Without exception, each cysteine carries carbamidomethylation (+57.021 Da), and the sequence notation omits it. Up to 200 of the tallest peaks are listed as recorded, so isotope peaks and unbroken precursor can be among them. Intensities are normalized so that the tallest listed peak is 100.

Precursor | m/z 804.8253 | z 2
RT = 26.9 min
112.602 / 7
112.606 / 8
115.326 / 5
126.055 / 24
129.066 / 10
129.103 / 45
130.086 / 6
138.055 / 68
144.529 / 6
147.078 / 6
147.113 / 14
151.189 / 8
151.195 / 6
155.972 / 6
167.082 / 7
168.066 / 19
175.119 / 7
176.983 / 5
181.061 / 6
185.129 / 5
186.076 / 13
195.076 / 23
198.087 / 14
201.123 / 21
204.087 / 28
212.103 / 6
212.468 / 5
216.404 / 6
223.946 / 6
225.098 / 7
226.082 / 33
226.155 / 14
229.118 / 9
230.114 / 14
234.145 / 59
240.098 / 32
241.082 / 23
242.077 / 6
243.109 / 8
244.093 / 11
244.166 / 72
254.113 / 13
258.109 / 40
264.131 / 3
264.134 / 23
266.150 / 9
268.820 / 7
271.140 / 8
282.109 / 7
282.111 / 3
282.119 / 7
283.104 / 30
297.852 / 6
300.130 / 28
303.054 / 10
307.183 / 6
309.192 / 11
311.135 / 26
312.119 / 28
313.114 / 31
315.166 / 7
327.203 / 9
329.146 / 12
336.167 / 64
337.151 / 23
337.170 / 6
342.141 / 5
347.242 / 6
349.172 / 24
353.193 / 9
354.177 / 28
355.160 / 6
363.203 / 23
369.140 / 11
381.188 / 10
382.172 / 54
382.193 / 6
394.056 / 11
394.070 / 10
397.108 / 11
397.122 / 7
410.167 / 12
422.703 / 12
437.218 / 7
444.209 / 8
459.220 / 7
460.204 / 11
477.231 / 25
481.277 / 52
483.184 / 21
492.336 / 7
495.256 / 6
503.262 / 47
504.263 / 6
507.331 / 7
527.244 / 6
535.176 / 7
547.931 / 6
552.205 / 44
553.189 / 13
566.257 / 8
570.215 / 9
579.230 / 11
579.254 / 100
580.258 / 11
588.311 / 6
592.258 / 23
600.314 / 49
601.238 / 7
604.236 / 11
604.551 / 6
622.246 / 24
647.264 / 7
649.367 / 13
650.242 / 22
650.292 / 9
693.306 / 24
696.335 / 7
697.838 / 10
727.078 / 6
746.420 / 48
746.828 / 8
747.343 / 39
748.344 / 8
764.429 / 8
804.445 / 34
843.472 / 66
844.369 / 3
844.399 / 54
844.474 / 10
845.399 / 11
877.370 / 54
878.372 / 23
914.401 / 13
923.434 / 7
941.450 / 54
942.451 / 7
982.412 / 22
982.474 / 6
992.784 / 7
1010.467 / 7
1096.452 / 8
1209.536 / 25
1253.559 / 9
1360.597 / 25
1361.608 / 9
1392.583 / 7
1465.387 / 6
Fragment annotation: 147.113 = y1 | 244.166 = y2 | 579.254 = y5 | 650.292 = y6 | 747.343 = y7 | 844.399 = y8 | 422.703 = y8(2+) | 941.450 = y9 | 258.109 = b2 | 329.146 = b3 | 129.103 = y1-H2O | 130.086 = y1-NH3 | 226.155 = y2-H2O | 327.203 = y3-H3PO4 | 481.277 = y5-H3PO4 | 649.367 = y7-H3PO4 | 746.420 = y8-H3PO4 | 843.472 = y9-H3PO4 | 923.434 = y9-H2O | 1010.467 = y10-H3PO4 | 1253.559 = y13-H3PO4 | 240.098 = b2-H2O | 241.082 = b2-NH3 | 311.135 = b3-H2O | 312.119 = b3-NH3 | 369.140 = b4-NH3 | 483.184 = b5-H2O | 570.215 = b6-H3PO4 | 230.114 = a2 | 244.093 = int. AGD | 266.150 = int. PPA | 363.203 = int. PPPA | 601.238 = int. PPAPGT(+79.97) | 580.258 = y5 M+1 | 748.344 = y7 M+1 | 844.474 = y9-H3PO4 M+1 | 845.399 = y8 M+1 | 942.451 = y9 M+1
Sequence: QEAGDS(+79.97)PPPAPGT(+79.97)PK
Assignment confidence: secure
Chemical formula: C62H99N17O29P2
Share of listed intensity explained: 37%
Observed mass: 1607.636 Da

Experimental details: The sample derives from Homo sapiens. Sample conditions: strain: U2OS expressing HA-RelA; material: HA-RelA immunoprecipitate from cell lysate; genotype: stable HA-RelA expression; extract: TiO2 phosphopeptide enrichment; medium: DMEM with 10% fetal bovine serum. Digestion protease: trypsin. Fragment spectra were generated by CID and measured on Q Exactive HF.